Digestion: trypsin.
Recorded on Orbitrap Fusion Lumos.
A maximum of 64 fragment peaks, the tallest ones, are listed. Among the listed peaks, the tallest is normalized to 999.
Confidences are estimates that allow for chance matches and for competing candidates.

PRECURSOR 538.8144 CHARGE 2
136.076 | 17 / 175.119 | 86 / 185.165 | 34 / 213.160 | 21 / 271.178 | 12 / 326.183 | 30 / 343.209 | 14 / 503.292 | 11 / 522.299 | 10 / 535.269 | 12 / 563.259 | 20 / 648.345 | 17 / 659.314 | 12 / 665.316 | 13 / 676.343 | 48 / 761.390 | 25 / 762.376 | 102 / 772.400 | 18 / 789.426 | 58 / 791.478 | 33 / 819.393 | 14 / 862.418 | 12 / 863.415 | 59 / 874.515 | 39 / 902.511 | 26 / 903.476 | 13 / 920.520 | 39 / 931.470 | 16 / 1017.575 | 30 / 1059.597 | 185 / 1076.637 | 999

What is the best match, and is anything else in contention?
REYNLLIR - 0.99

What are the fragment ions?
136.076 (imm(Y)), 175.119 (y(1)), 271.178 (y(2)-NH3), 563.259 (b(4)), 648.345 (a(5)), 659.314 (b(5)-NH3), 676.343 (b(5)), 772.400 (b(6)-NH3), 789.426 (b(6)), 791.478 (y(6)), 874.515 (a(7)), 902.511 (b(7)), 920.520 (y(7))

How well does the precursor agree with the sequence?
The calculated m/z equals 538.8142; accordingly, the error equals +0.4 ppm.

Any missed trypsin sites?
1 missed: after R1.

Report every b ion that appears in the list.
b4, b5, b6 and b7.